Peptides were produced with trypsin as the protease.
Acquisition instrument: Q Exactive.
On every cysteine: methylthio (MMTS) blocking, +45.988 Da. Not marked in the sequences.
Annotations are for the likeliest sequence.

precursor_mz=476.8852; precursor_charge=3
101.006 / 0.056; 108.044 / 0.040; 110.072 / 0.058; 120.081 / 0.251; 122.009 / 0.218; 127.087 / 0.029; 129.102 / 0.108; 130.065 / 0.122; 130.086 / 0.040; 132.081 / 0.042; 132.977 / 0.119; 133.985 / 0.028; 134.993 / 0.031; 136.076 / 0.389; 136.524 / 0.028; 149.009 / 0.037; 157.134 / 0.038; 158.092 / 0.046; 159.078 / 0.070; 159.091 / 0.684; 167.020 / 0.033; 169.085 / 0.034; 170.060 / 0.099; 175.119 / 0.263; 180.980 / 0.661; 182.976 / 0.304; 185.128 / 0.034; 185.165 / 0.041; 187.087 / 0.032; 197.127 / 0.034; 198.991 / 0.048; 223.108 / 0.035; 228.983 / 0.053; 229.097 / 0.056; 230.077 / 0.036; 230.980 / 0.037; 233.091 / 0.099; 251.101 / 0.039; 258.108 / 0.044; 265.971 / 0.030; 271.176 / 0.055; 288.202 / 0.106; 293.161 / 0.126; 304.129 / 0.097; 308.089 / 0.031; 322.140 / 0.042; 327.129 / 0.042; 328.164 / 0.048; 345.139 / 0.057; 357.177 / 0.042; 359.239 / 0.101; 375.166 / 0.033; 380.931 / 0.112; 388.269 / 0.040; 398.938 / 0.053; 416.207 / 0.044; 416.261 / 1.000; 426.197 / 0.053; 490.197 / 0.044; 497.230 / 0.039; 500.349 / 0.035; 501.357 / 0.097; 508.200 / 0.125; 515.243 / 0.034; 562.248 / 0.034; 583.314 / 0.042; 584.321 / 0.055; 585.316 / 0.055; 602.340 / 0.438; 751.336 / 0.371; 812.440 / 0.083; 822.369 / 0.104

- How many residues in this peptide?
  Peptide length = 13 residues.

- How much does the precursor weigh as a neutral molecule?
  Evaluating 3 × (m/z − 1.00728) gives 1427.634 Da.

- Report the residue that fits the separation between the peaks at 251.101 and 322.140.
  The spacing comes out at 71.039. That corresponds to alanine (A), residue mass 71.037.

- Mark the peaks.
  175.119: y1, 288.202: y2, 359.239: y3, 416.261: y4, 602.340: y5, 751.336: y6, 822.369: y7, 251.101: b2, 322.140: b3, 508.200: b5, 158.092: y1-NH3, 271.176: y2-NH3, 585.316: y5-NH3, 293.161: y5-NH3^2+, 233.091: b2-H2O, 304.129: b3-H2O, 375.166: b4-H2O, 490.197: b5-H2O, 223.108: a2, 157.134: internal AL-CO, 159.078: internal SA, 185.128: internal AL, 258.108: internal AAD, 345.139: internal SAAD, 357.177: internal AADV, 136.076: Imm-Y, 159.091: Imm-W

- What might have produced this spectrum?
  {"YSAADVACWGALR": "almost certain"}

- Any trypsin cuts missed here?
  None.